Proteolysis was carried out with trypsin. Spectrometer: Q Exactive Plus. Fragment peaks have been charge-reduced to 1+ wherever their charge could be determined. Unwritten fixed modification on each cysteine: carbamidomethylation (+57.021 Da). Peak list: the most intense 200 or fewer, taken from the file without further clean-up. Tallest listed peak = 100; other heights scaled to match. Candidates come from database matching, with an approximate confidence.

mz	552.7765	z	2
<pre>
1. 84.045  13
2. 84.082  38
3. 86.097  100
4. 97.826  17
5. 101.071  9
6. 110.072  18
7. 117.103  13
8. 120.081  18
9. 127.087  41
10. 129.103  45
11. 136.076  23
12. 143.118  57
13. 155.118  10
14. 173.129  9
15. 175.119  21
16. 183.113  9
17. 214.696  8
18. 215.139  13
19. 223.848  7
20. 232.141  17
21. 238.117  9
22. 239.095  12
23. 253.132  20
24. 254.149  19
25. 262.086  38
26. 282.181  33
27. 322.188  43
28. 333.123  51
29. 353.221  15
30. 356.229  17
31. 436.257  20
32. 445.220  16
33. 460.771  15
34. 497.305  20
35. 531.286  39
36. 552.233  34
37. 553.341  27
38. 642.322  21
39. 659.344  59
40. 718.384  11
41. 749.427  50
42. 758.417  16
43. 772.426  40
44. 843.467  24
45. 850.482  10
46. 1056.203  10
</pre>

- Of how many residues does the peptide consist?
  10 residues.

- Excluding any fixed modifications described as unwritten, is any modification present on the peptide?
  Yes, report oxidation on M1.

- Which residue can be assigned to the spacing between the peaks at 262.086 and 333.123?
  The spacing of 71.037 matches alanine (A), whose residue mass is 71.037.

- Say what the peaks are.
  86.097 -> immonium L/I, 659.344 -> y6, 333.123 -> b3, 772.426 -> y7, 531.286 -> y5, 262.086 -> b2, 843.467 -> y8, 175.119 -> y1, 642.322 -> y6-NH3, 232.141 -> y2, 84.045 -> immonium E-H2O, 101.071 -> immonium Q

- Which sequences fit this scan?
  M(ox)NALQGIEGR 99%

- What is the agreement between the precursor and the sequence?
  -0.8 ppm, based on a calculated m/z of 552.7769.